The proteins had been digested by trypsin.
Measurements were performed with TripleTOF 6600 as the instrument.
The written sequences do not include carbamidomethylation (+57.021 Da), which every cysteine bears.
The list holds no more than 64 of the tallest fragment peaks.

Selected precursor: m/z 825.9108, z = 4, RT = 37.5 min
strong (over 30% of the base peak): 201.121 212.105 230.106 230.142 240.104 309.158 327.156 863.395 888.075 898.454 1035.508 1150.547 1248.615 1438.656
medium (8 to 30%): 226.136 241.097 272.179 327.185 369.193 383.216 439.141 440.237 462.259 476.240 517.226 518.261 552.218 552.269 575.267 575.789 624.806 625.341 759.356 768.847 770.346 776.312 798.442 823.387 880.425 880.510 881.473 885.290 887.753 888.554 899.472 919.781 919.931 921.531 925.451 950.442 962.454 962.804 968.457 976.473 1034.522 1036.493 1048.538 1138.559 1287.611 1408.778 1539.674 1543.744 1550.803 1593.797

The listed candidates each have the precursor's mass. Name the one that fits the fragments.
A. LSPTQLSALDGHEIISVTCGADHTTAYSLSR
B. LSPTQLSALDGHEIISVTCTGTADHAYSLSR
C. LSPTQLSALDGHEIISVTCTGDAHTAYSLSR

Answer A: LSPTQLSALDGHEIISVTCGADHTTAYSLSR. Series b and y, matched ions: 19 for A, 15 for B and 15 for C.

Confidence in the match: firm
Peak assignments:
mz,ion
201.121,b2
462.259,y4
518.261,y9(2+)
575.789,y10(2+)
625.341,y5
770.346,y14(2+)
798.442,b8
863.395,y16(2+)
880.425,y8-H2O
881.473,b17(2+)
887.753,y25(3+)
888.075,y25(3+)+i
898.454,y8
919.931,y17(2+)
925.451,y26(3+)
976.473,y18(2+)
1035.508,y9
1150.547,y10
1287.611,y24(2+)
1438.656,y13
1539.674,y14